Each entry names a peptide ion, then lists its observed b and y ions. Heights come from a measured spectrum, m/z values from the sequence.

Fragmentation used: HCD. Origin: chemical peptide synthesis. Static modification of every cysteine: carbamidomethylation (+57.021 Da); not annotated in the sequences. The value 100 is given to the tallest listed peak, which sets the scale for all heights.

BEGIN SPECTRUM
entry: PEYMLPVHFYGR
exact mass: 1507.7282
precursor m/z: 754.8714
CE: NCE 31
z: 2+
mass/charge Relative    Ion
175.119     100         y1
227.103     21          b2
232.140     6           y2
390.166     20          b3
395.204     4           y3
438.230     8           y7++
494.772     3           y8++
521.206     5           b4
634.291     3           b5
679.331     4           y5
706.345     2           y11++
731.343     1           b6
830.412     2           b7
875.452     39          y7
967.471     1           b8
988.536     14          y8
1119.577    7           y9
1277.602    1           b10
1282.640    7           y10
1334.624    1           b11
1411.683    2           y11
END SPECTRUM

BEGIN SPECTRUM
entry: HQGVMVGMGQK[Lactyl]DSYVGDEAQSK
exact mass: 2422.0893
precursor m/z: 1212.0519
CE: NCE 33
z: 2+
mass/charge Relative    Ion
147.113     11          y1
234.145     44          y2
266.125     92          b2
323.146     20          b3
362.203     27          y3
422.215     49          b4
433.241     60          y4
562.283     64          y5
677.310     19          y6
734.332     100         y7
833.400     42          y8
996.463     21          y9
1050.982    6           y19++
1083.495    55          y10
1143.522    3           y21++
1198.522    34          y11
END SPECTRUM

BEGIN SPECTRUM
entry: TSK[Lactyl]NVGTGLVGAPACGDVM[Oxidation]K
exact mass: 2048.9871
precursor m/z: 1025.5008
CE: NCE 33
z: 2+
mass/charge Relative    Ion
147.113     58          y1
294.148     100         y2
389.203     29          b3
393.217     37          y3
503.246     72          b4
565.265     62          y5
602.314     59          b5
1021.444    42          y10
END SPECTRUM

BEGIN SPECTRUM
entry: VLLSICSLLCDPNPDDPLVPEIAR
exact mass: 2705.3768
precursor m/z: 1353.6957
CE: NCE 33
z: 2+
mass/charge Relative    Ion
175.119     6           y1
213.160     7           b2
246.156     4           y2
326.244     4           b3
359.240     6           y3
413.276     5           b4
488.283     1           y4
526.360     2           b5
585.336     100         y5
684.404     7           y6
686.391     3           b6
773.423     3           b7
797.488     1           y7
886.507     2           b8
894.541     80          y8
999.591     2           b9
1009.568    10          y9
1221.647    15          y11
1274.648    1           b11
1335.690    2           y12
1432.743    37          y13
1547.770    5           y14
1707.801    6           y15
1820.885    4           y16
1933.969    1           y17
END SPECTRUM

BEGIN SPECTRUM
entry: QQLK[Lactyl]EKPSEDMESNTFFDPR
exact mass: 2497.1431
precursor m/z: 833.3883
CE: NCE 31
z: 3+
mass/charge Relative    Ion
175.119     12          y1
257.124     6           b2
272.172     100         y2
370.208     4           b3
387.199     3           y3
492.233     1           y8++
534.267     5           y4
570.325     1           b4
570.798     1           b9++
622.274     1           y10++
628.312     1           b10++
681.336     8           y5
699.367     1           b5
758.353     1           b12++
782.383     5           y6
858.891     1           b14++
896.426     4           y7
900.399     2           y15++
964.920     1           y16++
983.458     6           y8
1056.483    1           b17++
1112.501    3           y9
1121.520    2           y18++
1140.589    1           b9
1185.550    1           y19++
1243.541    1           y10
1255.616    1           b10
1358.568    1           y11
1602.732    1           b13
1671.696    1           y14
1928.833    1           y16
END SPECTRUM

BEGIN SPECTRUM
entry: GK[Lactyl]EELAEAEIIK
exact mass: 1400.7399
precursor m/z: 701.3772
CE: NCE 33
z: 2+
mass/charge Relative    Ion
147.113     25          y1
258.145     100         b2
260.197     17          y2
373.281     16          y3
387.187     37          b3
502.324     12          y4
516.230     11          b4
573.361     24          y5
702.403     30          y6
773.440     63          y7
886.524     42          y8
1015.567    49          y9
1029.474    10          b9
1142.558    4           b10
1144.610    79          y10
END SPECTRUM

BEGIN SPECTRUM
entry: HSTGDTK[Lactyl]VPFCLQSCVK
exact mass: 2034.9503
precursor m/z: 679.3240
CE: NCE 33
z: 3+
mass/charge Relative    Ion
147.113     47          y1
225.098     18          b2
246.181     8           y2
326.146     3           b3
400.183     17          b7++
406.212     3           y3
498.194     19          b5
599.242     18          b6
799.358     100         b7
898.427     59          b8
END SPECTRUM

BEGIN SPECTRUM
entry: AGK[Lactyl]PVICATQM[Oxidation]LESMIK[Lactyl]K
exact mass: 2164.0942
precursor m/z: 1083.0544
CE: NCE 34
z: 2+
mass/charge Relative    Ion
147.113     9           y1
329.182     100         b3
347.229     50          y2
426.235     9           b4
460.313     12          y3
525.303     18          b5
591.353     8           y4
678.385     19          y5
807.428     11          y6
1367.691    11          y11
END SPECTRUM

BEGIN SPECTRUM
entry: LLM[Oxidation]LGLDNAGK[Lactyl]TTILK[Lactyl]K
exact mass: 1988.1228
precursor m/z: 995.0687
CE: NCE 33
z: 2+
mass/charge Relative    Ion
147.113     18          y1
227.175     49          b2
347.229     83          y2
374.211     100         b3
460.313     71          y3
544.316     16          b5
573.397     18          y4
674.445     25          y5
775.492     40          y6
1014.529    9           b10
1032.630    64          y8
1103.667    30          y9
1217.710    37          y10
1332.737    52          y11
1445.821    38          y12
1502.842    74          y13
1615.927    31          y14
END SPECTRUM

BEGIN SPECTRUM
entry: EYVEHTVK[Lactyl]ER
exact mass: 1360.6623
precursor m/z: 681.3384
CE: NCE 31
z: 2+
mass/charge Relative    Ion
175.119     28          y1
293.113     86          b2
304.162     11          y2
380.169     1           b6++
392.182     20          b3
421.230     52          y6++
485.751     25          y7++
504.278     27          y3
521.224     6           b4
535.285     42          y8++
603.346     37          y4
616.817     14          y9++
658.283     11          b5
704.394     100         y5
759.331     7           b6
841.453     84          y6
858.399     4           b7
970.495     72          y7
1058.515    2           b8
1069.564    21          y8
1187.558    4           b9
1232.627    1           y9
END SPECTRUM

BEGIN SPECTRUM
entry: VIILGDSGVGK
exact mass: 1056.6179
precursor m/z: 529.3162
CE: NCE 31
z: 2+
mass/charge Relative    Ion
147.113     7           y1
204.134     15          y2
213.160     100         b2
224.132     1           y5++
303.203     7           y3
310.156     1           y7++
326.244     26          b3
360.224     8           y4
366.698     1           y8++
423.240     3           y9++
439.328     1           b4
447.256     23          y5
496.349     1           b5
562.283     9           y6
619.305     76          y7
698.408     1           b7
732.389     58          y8
755.430     1           b8
845.473     83          y9
958.557     3           y10
END SPECTRUM

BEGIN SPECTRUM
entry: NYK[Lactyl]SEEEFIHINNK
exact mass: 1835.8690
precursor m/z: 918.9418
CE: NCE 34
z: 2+
mass/charge Relative    Ion
147.113     13          y1
261.156     18          y2
278.114     16          b2
375.199     57          y3
478.230     88          b3
488.283     33          y4
565.262     5           b4
625.342     100         y5
738.426     23          y6
780.389     7           y12++
823.347     3           b6
885.494     21          y7
952.389     4           b7
1014.537    17          y8
1143.579    25          y9
1212.542    3           b9
1272.622    24          y10
1349.601    8           b10
1359.654    82          y11
1559.770    26          y12
END SPECTRUM

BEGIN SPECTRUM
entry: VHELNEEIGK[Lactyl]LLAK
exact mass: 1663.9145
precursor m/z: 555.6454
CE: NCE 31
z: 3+
mass/charge Relative    Ion
147.113     18          y1
218.150     24          y2
237.135     19          b2
240.134     1           b4++
297.156     1           b5++
322.721     3           y5++
331.234     18          y3
351.231     6           y6++
361.677     5           b6++
366.177     23          b3
407.773     7           y7++
426.198     5           b7++
444.318     18          y4
479.261     14          b4
482.740     1           b8++
593.304     23          b5
611.309     3           b10++
644.434     12          y5
667.851     1           b11++
701.456     100         y6
722.347     41          b6
759.912     1           b13++
783.430     1           y13++
814.540     38          y7
851.389     42          b7
943.582     4           y8
964.473     2           b8
1021.495    2           b9
1072.625    1           y9
1221.611    2           b10
1334.695    1           b11
END SPECTRUM